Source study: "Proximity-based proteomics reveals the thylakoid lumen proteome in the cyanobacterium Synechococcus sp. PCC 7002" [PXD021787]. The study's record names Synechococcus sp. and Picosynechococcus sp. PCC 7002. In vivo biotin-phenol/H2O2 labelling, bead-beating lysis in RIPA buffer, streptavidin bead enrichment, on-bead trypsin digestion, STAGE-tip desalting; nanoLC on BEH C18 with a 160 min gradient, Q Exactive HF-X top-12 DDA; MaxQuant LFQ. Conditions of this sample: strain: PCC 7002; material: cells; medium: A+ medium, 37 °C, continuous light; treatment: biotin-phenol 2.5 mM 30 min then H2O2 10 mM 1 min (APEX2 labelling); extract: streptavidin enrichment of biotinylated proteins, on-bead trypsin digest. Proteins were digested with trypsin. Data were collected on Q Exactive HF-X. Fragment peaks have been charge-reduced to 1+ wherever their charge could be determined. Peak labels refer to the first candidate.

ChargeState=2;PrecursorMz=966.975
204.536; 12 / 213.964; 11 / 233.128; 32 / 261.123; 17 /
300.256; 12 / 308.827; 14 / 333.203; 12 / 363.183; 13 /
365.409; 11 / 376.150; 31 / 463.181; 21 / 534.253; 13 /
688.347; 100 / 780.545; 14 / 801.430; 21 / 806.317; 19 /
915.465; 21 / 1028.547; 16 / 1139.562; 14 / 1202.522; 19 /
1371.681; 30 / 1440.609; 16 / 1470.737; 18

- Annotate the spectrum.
  363.18 y3 +SEK
688.35 y6 +PDL
801.43 y7 +I
915.47 y8 +N
1028.55 y9 +L
1371.68 y12 +EDV
1470.74 y13 +V
261.12 b2 +PY
376.15 b3 +D
463.18 b4 +S
806.32 b7 +VED
233.13 a2

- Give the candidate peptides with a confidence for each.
  PYDSVEDVLNIPDLSEK
Confidence: 0.99
Lower-ranked matches: nothing close

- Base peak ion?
  The peak at m/z 688.347 belongs to y6, i.e. the last 6 residues (PDLSEK), charge 1+.

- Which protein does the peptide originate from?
  Photosystem II extrinsic protein U (psbU, P74765, Picosynechococcus sp.), residues 89 to 105.